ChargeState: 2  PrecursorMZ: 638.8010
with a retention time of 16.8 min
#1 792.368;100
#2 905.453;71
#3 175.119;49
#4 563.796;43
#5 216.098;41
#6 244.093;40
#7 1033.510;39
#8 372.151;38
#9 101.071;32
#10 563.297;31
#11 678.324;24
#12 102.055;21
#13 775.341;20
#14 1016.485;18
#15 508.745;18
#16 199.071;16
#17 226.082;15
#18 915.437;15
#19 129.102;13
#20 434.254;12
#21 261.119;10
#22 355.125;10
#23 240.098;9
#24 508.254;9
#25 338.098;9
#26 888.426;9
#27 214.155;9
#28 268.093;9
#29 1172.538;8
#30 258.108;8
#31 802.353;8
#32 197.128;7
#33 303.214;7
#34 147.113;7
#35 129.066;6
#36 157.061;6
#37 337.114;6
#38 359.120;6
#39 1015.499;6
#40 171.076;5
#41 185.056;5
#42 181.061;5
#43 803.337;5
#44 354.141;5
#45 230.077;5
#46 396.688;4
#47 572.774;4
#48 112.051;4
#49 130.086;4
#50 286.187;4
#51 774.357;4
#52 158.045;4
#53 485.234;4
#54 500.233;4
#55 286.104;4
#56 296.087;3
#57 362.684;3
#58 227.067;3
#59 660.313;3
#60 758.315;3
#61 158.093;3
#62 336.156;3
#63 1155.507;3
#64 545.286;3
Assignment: NEQINDEMKR
Match confidence: secure
Not ruled out: none
Modifications: none
Chemical formula: C50H85N17O20S
Mass error: -0.2 ppm
Explained intensity: 75%
Cleavages seen: 8 of 9
Protein: Secretogranin-2 (SCG2, P13521)
Species: Homo sapiens
Observed mass: 1275.587 Da
Peak assignments:
* 792.368 = y6
* 905.453 = y7
* 175.119 = y1
* 216.098 = a2
* 244.093 = b2
* 1033.510 = y8
* 372.151 = b3
* 101.071 = Q immonium
* 563.297 = y4
* 678.324 = y5
* 102.055 = E immonium
* 775.341 = y6-NH3
* 1016.485 = y8-NH3
* 508.745 = y8-NH3++
* 226.082 = b2-H2O
* 434.254 = y3
* 355.125 = b3-NH3
* 240.098 = internal EQ-H2O
* 508.254 = y8-H2O++
* 888.426 = y7-NH3
* 258.108 = internal EQ
* 303.214 = y2
* 359.120 = internal NDE
* 1015.499 = y8-H2O
* 354.141 = b3-H2O
* 230.077 = internal ND
* 396.688 = y6++
* 572.774 = y9-H2O++
* 286.187 = y2-NH3
* 774.357 = y6-H2O
* 485.234 = b4
* 227.067 = b2-NH3
* 660.313 = y5-H2O
* 158.093 = y1-NH3
* 545.286 = y4-H2O

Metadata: The sample under study is from Homo sapiens. Sample details: clinical group: histologically normal; time: adult; material: adrenal gland; extract: basic reversed-phase peptide fractionation; method: basic reversed-phase fractionation, LTQ Orbitrap Velos; fraction: 03. Proteolysis was carried out with trypsin. Note that fragmentation was by HCD.